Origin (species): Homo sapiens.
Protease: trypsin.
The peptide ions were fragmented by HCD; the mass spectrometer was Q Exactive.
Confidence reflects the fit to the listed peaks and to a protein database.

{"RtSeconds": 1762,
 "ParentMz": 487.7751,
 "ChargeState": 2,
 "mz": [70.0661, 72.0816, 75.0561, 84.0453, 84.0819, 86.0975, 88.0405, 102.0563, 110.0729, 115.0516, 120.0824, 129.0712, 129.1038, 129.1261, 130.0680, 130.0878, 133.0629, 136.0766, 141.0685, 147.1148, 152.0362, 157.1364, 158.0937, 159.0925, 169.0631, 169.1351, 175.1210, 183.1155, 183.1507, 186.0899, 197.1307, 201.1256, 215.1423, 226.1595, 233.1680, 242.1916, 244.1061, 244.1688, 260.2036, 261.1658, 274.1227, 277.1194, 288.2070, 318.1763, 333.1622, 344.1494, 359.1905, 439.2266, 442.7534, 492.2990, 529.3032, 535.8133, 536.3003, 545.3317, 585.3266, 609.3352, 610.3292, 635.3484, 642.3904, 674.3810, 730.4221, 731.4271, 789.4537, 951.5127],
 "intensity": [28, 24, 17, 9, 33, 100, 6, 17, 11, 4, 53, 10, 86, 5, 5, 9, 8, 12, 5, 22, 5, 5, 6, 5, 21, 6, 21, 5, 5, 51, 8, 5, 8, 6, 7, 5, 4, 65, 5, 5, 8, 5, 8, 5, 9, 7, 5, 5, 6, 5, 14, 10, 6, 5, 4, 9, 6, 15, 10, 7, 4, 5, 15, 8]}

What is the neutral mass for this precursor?
The value is 973.536 Da, the product of (m/z − 1.00728) and 2.

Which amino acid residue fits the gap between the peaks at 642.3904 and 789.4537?
The gap amounts to 147.0633; the matching residue is phenylalanine (F) at residue mass 147.0684.

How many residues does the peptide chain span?
A total of 9 residues.

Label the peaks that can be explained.
y1 +K 147.1148, y2 +P 244.1688, y5 +AVD 529.3032, y6 +L 642.3904, y7 +F 789.4537, b2 +GQ 186.0899, b3 +F 333.1622, y1-H2O 129.1038, y1-NH3 130.0878, y2-H2O 226.1595, b2-NH3 169.0631, a2 158.0937, P immonium 70.0661, V immonium 72.0816, Q-NH3 immonium 84.0453, K-NH3 immonium 84.0819, L/I immonium 86.0975, D immonium 88.0405, F immonium 120.0824

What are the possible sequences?
GQFLAVDPK - very strong

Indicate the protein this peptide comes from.
Splicing factor 3B subunit 3 (SF3B3, Q15393), residues 118 to 126.

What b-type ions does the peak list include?
b2 and b3.

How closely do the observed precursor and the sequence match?
theoretical_mz=487.7689; error=+12.7 ppm.

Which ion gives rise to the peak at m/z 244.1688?
The ion y2 accounts for m/z 244.1688: the last 2 residues (PK), charge 1+.